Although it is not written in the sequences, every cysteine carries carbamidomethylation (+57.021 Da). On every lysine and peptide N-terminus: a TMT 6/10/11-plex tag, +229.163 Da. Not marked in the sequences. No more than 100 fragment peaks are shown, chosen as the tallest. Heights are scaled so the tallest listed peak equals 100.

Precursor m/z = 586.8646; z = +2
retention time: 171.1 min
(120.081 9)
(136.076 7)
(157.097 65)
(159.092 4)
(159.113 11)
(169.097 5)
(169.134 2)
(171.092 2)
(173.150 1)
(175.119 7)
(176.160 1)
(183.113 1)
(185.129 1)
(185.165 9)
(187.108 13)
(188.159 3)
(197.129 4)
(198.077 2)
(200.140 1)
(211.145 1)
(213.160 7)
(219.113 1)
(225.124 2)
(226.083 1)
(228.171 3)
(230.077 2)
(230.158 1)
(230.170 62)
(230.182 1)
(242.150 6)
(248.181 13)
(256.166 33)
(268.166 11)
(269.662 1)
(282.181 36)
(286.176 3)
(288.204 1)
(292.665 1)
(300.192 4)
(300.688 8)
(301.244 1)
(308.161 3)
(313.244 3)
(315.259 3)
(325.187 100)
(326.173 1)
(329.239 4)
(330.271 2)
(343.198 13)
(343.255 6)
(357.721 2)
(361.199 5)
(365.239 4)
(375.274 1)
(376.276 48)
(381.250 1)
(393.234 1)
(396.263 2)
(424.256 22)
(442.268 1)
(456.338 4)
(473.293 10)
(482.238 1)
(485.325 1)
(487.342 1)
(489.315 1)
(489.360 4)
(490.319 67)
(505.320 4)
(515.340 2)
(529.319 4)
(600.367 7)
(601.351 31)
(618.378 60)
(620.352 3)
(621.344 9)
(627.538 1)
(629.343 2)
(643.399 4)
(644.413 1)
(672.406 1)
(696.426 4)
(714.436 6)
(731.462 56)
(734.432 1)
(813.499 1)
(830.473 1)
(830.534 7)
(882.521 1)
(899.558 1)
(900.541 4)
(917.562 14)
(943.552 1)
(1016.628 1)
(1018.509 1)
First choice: none found
Precursor neutral mass: 1171.715 Da

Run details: The sample originates from Homo sapiens. Conditions of this sample: material: lung tissue; clinical group: never-smoker lung adenocarcinoma without EGFR or ALK alteration; extract: tryptic peptides, high-pH reversed-phase fraction, global proteome; fraction: 10. The digesting enzyme was trypsin. MS/MS on Q Exactive, fragmentation by HCD.